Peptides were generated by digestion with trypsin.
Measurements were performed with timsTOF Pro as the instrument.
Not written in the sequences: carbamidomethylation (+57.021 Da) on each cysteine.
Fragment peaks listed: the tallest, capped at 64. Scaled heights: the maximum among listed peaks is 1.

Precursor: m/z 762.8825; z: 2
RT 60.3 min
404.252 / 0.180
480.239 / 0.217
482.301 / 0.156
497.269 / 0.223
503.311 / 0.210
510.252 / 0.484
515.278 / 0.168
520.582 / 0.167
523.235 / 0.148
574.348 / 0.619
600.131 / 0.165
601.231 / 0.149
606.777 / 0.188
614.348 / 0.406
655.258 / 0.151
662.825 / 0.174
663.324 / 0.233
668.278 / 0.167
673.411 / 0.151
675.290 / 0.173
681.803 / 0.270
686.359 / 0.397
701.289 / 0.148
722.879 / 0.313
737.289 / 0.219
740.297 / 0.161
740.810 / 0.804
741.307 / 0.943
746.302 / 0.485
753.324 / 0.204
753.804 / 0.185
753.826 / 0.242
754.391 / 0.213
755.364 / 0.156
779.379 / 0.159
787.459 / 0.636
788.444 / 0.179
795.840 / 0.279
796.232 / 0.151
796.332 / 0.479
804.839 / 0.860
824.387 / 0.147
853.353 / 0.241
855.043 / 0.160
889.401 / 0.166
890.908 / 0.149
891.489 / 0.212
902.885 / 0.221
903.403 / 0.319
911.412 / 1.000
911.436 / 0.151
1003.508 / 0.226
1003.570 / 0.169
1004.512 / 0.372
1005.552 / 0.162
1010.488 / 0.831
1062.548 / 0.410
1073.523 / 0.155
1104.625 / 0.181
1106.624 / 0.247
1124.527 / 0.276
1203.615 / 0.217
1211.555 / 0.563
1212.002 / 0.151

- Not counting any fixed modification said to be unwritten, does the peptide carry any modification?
  No reportable modification.

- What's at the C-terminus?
  Lysine, i.e. K.

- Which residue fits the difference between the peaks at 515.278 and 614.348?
  Delta = 99.070; match: valine (V) (residue mass 99.068).

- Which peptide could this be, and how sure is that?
  SLLSNVSQWDTFK
Match confidence: 99%
Lower-ranked matches: none

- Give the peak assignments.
  b5-H2O: 497.269
y4: 510.252
b5: 515.278
b6: 614.348
y11^2: 662.825
y11^2 isotope: 663.324
y6: 824.387
y7: 911.412
y8: 1010.488
y9: 1124.527
y10: 1211.555

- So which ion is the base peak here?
  The peak at m/z 911.412 is the ion y7, which here means the last 7 residues (SQWDTFK), charge 1+.

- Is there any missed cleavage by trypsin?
  Missed cleavages: none.

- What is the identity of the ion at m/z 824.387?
  Ion y6 is the peak at m/z 824.387: the last 6 residues (QWDTFK), charge 1+.

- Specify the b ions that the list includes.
  b5 and b6.